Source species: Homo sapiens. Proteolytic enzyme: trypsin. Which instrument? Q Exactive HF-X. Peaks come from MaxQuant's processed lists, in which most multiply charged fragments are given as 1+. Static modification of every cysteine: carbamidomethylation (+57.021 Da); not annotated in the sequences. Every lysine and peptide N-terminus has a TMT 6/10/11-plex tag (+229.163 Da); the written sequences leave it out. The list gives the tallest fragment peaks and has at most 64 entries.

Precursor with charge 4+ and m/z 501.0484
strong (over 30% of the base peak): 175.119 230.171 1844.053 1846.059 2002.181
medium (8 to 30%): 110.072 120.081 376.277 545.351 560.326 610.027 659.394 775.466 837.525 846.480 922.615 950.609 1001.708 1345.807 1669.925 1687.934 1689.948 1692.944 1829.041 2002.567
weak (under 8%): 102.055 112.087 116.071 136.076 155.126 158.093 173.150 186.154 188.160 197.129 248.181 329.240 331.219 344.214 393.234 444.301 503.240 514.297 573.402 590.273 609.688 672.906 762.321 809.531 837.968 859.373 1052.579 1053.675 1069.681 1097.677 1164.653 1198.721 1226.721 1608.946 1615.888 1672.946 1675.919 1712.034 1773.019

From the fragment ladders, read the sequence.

At charge 4+, a precursor m/z of 501.0484 gives a neutral mass of 2000.164 Da.

Reading from the C-terminal end, the y series starts at water plus a proton (19.018):
y1 175.119: +156.101 = R
y? 775.466: +600.347 = a gap that this step does not resolve
y? 1164.653: +389.187 = a gap that this step does not resolve
y? 1608.946: +444.293 = possibly K(+229.16) + S (order not shown)
Final y -> MH+: 392.23 = Y with the terminal +229.16

b ions, from the N-terminus, starting at a proton (1.007):
b1 393.234: +392.227 = Y with the terminal +229.16
b3 837.525: +444.291 = possibly K(+229.16) + S (order not shown)
b4 950.609: +113.084 = L/I
b5 1097.677: +147.068 = F
b6 1226.721: +129.044 = E
b8 1712.034: +485.313 = possibly K(+229.16) + Q (order not shown)
Spacing between the final b ion and MH+ minus water: 271.13 = possibly D + R (order not shown)

Given the precursor mass, the b ion at 1712.034 and the y ion at 175.119 break bonds that are 115.03 apart: D

Combined: Y[444.291]LFE[485.313]DR. These steps give only the mass of each gap. Read L as L or I.

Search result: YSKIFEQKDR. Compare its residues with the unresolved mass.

- SK[TMT6plex]: calculated 444.290, observed 444.291
- QK[TMT6plex]: calculated 485.316, observed 485.313
The whole peptide comes to 2000.166 Da, against 2000.164 measured.

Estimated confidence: 0.99
Peak assignments: 102.06 -> imm E, 112.09 -> imm R-NH3, 120.08 -> imm F, 136.08 -> imm Y, 158.09 -> y(1)-NH3, 175.12 -> y(1), 230.17 -> whole tag, 393.23 -> b(1), 609.69 -> b(9)+++, 775.47 -> y(4), 809.53 -> a(3), 837.53 -> b(3), 922.62 -> a(4), 950.61 -> b(4), 1069.68 -> a(5), 1097.68 -> b(5), 1164.65 -> y(7), 1198.72 -> a(6), 1226.72 -> b(6), 1608.95 -> y(9), 1712.03 -> b(8)